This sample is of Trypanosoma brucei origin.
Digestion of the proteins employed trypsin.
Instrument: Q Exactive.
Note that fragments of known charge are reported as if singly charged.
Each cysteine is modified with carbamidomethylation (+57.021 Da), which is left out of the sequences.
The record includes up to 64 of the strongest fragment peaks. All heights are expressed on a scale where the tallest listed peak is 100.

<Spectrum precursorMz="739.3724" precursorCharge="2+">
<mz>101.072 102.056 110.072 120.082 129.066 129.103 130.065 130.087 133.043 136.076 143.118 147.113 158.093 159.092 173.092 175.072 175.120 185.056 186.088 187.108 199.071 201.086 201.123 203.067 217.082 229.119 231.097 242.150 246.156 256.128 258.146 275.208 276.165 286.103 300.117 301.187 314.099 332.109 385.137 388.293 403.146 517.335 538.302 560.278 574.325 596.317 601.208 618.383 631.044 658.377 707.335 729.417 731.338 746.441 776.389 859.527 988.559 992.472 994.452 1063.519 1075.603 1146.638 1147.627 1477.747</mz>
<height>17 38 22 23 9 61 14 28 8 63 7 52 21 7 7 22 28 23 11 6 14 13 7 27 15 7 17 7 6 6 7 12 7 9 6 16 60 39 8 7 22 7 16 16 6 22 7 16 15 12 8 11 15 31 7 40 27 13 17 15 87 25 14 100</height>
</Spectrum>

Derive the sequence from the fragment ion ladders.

The neutral mass is 1476.730 Da for the 2+ precursor at m/z 739.3724.

y series, reading in from the C-terminus, initial value water plus a proton (19.018):
y1 147.113: +128.095 = K
y2 275.208: +128.095 = K
y3 388.293: +113.085 = L/I
y4 517.335: +129.042 = E
y5 618.383: +101.048 = T
y6 746.441: +128.058 = Q
y7 859.527: +113.086 = L/I
y9 1075.603: +216.076 = a gap (could be D + T, or E + S, in either order)
y10 1146.638: +71.035 = A
The last y ion falls 331.10 short of MH+, which corresponds to residues left unassigned

b fragments, read from the N-terminus, starting with one proton (1.007):
b2 203.067: +202.060 = a gap (could be A + M, or D + S, in either order)
b3 332.109: +129.042 = E
b4 403.146: +71.037 = A

Result: {202.060}EA{216.076}LQTELKK, incomplete where a mass is shown. L stands for leucine or isoleucine, which have the same mass.

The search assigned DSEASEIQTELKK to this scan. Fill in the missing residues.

202.060 Da is DS, whose residues add up to 202.059.
216.076 Da is SE, whose residues add up to 216.075.
Peptide mass: 1476.731 Da (calculated).

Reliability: 99%
Fragment annotation:
101.07,Imm-Q
102.06,Imm-E
129.10,y(1)-H2O
130.09,y(1)-NH3
147.11,y(1)
173.09,EA-CO internal
175.07,a(2)
185.06,b(2)-H2O
199.07,SE-H2O internal
201.09,EA internal
203.07,b(2)
217.08,SE internal
231.10,TE internal
242.15,IQ internal
275.21,y(2)
314.10,b(3)-H2O
332.11,b(3)
385.14,b(4)-H2O
388.29,y(3)
403.15,b(4)
517.34,y(4)
538.30,y(9)^2
601.21,b(6)-H2O
618.38,y(5)
729.42,y(6)-NH3
746.44,y(6)
859.53,y(7)
1075.60,y(9)
1146.64,y(10)
1477.75,p